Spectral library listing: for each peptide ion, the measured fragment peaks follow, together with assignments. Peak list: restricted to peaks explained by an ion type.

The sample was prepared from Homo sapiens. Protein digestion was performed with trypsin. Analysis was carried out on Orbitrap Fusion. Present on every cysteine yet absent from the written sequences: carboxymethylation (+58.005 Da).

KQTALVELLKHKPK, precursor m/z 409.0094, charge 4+
147.113 (18) [y1]
201.124 (18) [internal-VE-28]
215.139 (20) [internal-EL-28]
226.155 (26) [y2-18]
229.118 (30) [internal-VE]
230.114 (11) [internal-QT]
240.134 (14) [b2-17]
242.186 (11) [internal-LK]
243.134 (14) [internal-EL]
244.165 (72) [y2]
257.161 (21) [b2]
266.161 (70) [internal-KH]
301.151 (11) [internal-QTA]
319.212 (8) [y5^2]
340.198 (9) [b3-18]
342.202 (23) [internal-LVE]
358.209 (32) [b3]
372.261 (25) [y3]
375.753 (17) [y6^2]
394.258 (8) [internal-KHK]
411.234 (20) [b4-18]
412.221 (21) [b4-17]
429.246 (96) [b4]
432.295 (46) [y7^2]
455.286 (8) [internal-LVEL]
487.811 (81) [y8-18^2]
496.816 (89) [y8^2]
509.319 (39) [y4]
514.334 (7) [a5]
524.318 (20) [b5-18]
525.306 (16) [b5-17]
537.344 (15) [y9-18^2]
542.329 (100) [b5]
546.350 (90) [y9^2]
602.892 (19) [y10^2]
637.414 (38) [y5]
641.398 (8) [b6]
750.494 (31) [y6]
863.580 (17) [y7]
992.622 (7) [y8]
Chance of being right: 0.99